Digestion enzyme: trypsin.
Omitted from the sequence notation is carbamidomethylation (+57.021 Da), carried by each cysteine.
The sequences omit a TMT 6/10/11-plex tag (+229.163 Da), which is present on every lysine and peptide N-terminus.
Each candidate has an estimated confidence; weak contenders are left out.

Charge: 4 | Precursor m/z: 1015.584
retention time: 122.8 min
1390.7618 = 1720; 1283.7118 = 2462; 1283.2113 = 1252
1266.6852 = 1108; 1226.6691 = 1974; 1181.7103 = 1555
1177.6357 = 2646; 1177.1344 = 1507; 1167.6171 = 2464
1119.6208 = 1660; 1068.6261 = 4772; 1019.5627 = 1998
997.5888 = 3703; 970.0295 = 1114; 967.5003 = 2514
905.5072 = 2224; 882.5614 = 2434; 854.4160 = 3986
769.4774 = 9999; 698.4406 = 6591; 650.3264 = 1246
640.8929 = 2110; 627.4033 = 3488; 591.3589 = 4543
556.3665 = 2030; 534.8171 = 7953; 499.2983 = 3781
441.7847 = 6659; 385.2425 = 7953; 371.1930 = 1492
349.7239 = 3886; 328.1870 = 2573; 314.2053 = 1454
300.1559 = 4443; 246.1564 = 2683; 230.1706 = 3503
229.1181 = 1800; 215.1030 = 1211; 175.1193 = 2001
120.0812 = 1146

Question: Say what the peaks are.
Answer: 175.12: y1; 246.16: y2; 650.33: y6; 854.42: y8; 967.50: y9; 1167.62: y11; 1266.69: y12; 905.51: y15++; 970.03: y16++; 1019.56: y17++; 1119.62: y19++; 1177.13: y20++; 1226.67: y21++; 1283.21: y22++; 556.37: b3; 627.40: b4; 698.44: b5; 769.48: b6; 882.56: b7; 997.59: b8; 1068.63: b9; 1181.71: b10; 215.10: VD internal; 229.12: ID internal; 300.16: AID internal; 314.21: SIL internal; 328.19: LVD internal; 371.19: AAID internal; 120.08: imm(F); 230.17: tag ion; 1177.64: y20++ iso1; 1283.71: y22++ iso1

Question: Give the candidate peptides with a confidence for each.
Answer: VQVAAAIDALVDVIVDTVVEGEKVSILGFGAFEAR, probability 90%